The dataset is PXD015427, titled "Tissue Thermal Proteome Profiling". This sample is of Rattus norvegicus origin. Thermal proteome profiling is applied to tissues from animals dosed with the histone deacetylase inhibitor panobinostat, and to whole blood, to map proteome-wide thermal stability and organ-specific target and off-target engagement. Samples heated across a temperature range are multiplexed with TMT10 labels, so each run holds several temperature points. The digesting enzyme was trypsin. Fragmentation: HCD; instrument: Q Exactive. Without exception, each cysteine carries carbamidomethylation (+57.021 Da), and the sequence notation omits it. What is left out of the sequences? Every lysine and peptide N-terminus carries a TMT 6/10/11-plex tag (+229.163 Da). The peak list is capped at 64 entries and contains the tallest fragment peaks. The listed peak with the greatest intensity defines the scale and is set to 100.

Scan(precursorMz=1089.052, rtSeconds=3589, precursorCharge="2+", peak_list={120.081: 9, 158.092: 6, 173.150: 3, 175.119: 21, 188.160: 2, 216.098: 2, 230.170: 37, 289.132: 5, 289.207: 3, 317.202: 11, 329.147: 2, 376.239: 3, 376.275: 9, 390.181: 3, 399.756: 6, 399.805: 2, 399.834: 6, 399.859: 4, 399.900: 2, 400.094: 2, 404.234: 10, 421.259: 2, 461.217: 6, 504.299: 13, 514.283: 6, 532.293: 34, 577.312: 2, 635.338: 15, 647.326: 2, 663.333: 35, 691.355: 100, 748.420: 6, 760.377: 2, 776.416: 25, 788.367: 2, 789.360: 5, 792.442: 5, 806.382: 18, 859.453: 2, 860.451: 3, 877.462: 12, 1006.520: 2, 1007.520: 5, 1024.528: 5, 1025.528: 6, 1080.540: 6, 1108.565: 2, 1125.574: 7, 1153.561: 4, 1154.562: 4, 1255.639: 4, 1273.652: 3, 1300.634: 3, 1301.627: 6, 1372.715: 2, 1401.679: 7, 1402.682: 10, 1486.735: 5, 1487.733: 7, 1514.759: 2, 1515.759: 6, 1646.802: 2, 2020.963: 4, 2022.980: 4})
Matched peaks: 175.119: y(1), 577.312: y(5), 691.355: y(7), 806.382: y(8), 1153.561: y(11), 1300.634: y(12), 1401.679: y(13), 1514.759: y(14), 317.202: b(1), 404.234: b(2), 532.293: b(3), 663.333: b(4), 776.416: b(5), 877.462: b(6), 1024.528: b(7), 1125.574: b(8), 1486.735: b(11), 158.092: y(1)-NH3, 289.132: y(2)-NH3, 390.181: y(3)-NH3, 461.217: y(4)-NH3, 788.367: y(8)-H2O, 789.360: y(8)-NH3, 514.283: b(3)-H2O, 859.453: b(6)-H2O, 1006.520: b(7)-H2O, 1108.565: b(8)-NH3, 289.207: a(1), 376.239: a(2), 504.299: a(3), 635.338: a(4), 748.420: a(5), 1080.540: p-NH3^2, 216.098: internal SQ, 329.147: internal VN(deam)GG, 120.081: imm F, 230.170: cleaved tag, 1025.528: b(7)+i, 1154.562: y(11)+i, 1402.682: y(13)+i, 1487.733: b(11)+i
Putative peptide: SSQMITFTFVN(deam)GGVATMR, 99%
Elemental formula: C92[13C]4H154N23[15N]O29S2; Backbone bonds with an ion: 12 of 17; Protein: Phosphoglucomutase 2 (Pgm2, F7FLB2); Residues: 572-589